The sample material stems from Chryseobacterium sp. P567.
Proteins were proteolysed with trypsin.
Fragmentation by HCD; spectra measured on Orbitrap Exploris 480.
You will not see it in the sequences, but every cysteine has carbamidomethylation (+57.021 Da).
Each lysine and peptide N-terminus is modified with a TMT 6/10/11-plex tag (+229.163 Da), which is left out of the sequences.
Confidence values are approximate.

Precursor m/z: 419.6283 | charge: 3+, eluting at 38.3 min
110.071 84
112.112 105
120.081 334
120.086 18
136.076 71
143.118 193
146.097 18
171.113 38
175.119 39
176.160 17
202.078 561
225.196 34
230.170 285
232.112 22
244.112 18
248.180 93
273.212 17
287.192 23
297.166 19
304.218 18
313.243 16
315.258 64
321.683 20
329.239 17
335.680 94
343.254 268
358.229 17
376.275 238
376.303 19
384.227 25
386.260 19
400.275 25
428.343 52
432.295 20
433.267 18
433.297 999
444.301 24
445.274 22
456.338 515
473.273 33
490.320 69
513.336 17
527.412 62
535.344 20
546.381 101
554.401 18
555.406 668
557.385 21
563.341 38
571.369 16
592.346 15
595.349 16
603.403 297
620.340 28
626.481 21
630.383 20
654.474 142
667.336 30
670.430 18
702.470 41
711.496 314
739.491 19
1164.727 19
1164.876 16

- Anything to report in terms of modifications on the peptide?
  None.

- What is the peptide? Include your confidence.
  {"LIVVGIGK": "99%"}

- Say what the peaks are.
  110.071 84 none
112.112 105 none
120.081 334 none
120.086 18 none
136.076 71 none
143.118 193 int. GI-CO
146.097 18 none
171.113 38 int. GI
175.119 39 none
176.160 17 none
202.078 561 none
225.196 34 none
230.170 285 whole tag
232.112 22 none
244.112 18 none
248.180 93 none
273.212 17 none
287.192 23 none
297.166 19 none
304.218 18 none
313.243 16 none
315.258 64 a1
321.683 20 none
329.239 17 none
335.680 94 none
343.254 268 b1
358.229 17 none
376.275 238 y1
376.303 19 none
384.227 25 none
386.260 19 none
400.275 25 none
428.343 52 a2
432.295 20 none
433.267 18 none
433.297 999 y2
444.301 24 none
445.274 22 none
456.338 515 b2
473.273 33 none
490.320 69 none
513.336 17 none
527.412 62 a3
535.344 20 none
546.381 101 y3
554.401 18 none
555.406 668 b3
557.385 21 none
563.341 38 none
571.369 16 none
592.346 15 none
595.349 16 none
603.403 297 y4
620.340 28 none
626.481 21 a4
630.383 20 none
654.474 142 b4
667.336 30 none
670.430 18 none
702.470 41 y5
711.496 314 b5
739.491 19 none
1164.727 19 none
1164.876 16 none